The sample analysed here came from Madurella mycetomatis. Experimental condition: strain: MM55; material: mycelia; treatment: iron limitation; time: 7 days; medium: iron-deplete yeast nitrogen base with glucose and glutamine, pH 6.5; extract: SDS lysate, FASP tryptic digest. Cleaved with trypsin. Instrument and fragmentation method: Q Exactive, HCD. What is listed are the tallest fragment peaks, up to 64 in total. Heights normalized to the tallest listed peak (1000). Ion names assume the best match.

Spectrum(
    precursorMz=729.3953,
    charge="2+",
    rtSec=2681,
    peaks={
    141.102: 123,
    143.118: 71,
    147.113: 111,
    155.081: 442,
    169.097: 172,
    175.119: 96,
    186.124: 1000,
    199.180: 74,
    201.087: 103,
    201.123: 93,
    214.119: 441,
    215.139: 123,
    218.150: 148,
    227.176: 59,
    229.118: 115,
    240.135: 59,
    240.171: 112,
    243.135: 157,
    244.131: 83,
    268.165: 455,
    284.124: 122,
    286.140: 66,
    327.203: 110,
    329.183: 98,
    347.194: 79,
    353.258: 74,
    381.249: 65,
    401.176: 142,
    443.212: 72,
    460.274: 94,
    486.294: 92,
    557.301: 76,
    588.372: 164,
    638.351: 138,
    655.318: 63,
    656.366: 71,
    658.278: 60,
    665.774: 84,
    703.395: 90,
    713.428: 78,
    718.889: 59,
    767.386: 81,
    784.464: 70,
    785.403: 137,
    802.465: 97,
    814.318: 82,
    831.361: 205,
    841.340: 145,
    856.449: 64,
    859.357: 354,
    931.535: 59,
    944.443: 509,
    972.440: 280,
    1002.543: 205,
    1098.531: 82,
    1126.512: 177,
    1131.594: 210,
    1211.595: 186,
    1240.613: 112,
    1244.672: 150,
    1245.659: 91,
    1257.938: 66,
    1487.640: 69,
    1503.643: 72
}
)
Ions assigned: y1+ at 147.113 | y2+ at 218.150 | y3+ at 347.194 | y4+ at 460.274 | y5+ at 588.372 | y6+ at 703.395 | y7+ at 802.465 | y9+ at 1002.543 | y10+ at 1131.594 | y11+ at 1244.672 | b2+ at 214.119 | b3+ at 327.203 | y2-NH3+ at 201.123 | y3-H2O+ at 329.183 | y7-H2O+ at 784.464 | a2+ at 186.124 | int. LEAE at 443.212
Ranked matches:
* NVLEAEVDKLEAK (confidence 99%)
Modifications: none
Formula: C63H108N16O23
Mass error: -0.9 ppm
Share of listed intensity explained: 34%
Bond coverage: 10 of 12
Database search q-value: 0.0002
Protein: Tropomyosin-1 (MMYC01_205753, A0A175W2K5)
Residues: 51-63
Species: Madurella mycetomatis
Precursor neutral mass: 1456.776 Da
Cleavage: one end was not made by the enzyme
Stretches of unproven order: N1-V2, A5-E6